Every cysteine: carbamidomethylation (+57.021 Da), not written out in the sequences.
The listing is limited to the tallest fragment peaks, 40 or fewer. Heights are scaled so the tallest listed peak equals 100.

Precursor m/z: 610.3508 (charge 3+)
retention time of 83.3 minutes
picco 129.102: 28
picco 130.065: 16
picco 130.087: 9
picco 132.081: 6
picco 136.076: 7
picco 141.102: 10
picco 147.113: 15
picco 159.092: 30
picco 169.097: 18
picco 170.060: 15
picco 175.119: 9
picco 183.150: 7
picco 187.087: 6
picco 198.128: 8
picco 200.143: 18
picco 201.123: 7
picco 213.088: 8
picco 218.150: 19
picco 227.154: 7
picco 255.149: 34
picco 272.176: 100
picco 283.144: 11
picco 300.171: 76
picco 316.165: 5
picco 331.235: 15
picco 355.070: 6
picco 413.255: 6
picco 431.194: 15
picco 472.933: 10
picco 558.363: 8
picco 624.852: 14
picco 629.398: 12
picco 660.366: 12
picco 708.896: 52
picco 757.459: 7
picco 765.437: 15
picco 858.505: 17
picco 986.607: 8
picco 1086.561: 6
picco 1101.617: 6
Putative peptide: WLLPAFDKTQAAGVLAK
Probability: 99%
Formula: C87H137N21O22
Precursor mass error: +3.2 ppm
Explained intensity: 75%
Protein: PBS lyase HEAT-like repeat protein (MXAN_2805, Q1D8K1)
Protein positions: 179-195
Species: Myxococcus xanthus
Measured neutral mass: 1828.031 Da
Order not shown by the fragments: W1-L2, F6-D7, A12-V14
Peak identities:
picco 129.102: 28 = y_1-H2O
picco 130.065: 16 = ?
picco 130.087: 9 = y_1-NH3
picco 132.081: 6 = ?
picco 136.076: 7 = ?
picco 141.102: 10 = int PA-CO
picco 147.113: 15 = y_1
picco 159.092: 30 = immonium W
picco 169.097: 18 = int PA
picco 170.060: 15 = ?
picco 175.119: 9 = ?
picco 183.150: 7 = ?
picco 187.087: 6 = ?
picco 198.128: 8 = ?
picco 200.143: 18 = ?
picco 201.123: 7 = y_2-NH3
picco 213.088: 8 = ?
picco 218.150: 19 = y_2
picco 227.154: 7 = ?
picco 255.149: 34 = ?
picco 272.176: 100 = a_2
picco 283.144: 11 = ?
picco 300.171: 76 = b_2
picco 316.165: 5 = int PAF
picco 331.235: 15 = y_3
picco 355.070: 6 = ?
picco 413.255: 6 = b_3
picco 431.194: 15 = int PAFD
picco 472.933: 10 = y_14+++
picco 558.363: 8 = y_6
picco 624.852: 14 = y_12++
picco 629.398: 12 = y_7
picco 660.366: 12 = y_13++
picco 708.896: 52 = y_14++
picco 757.459: 7 = y_8
picco 765.437: 15 = y_15++
picco 858.505: 17 = y_9
picco 986.607: 8 = y_10
picco 1086.561: 6 = ?
picco 1101.617: 6 = ?

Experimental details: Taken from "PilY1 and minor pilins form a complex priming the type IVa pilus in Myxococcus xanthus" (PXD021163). Source organism: Myxococcus xanthus DK 1622. Sample details: strain: DK1622 derivative. Cleavage enzyme: trypsin. Spectrometer: Q Exactive.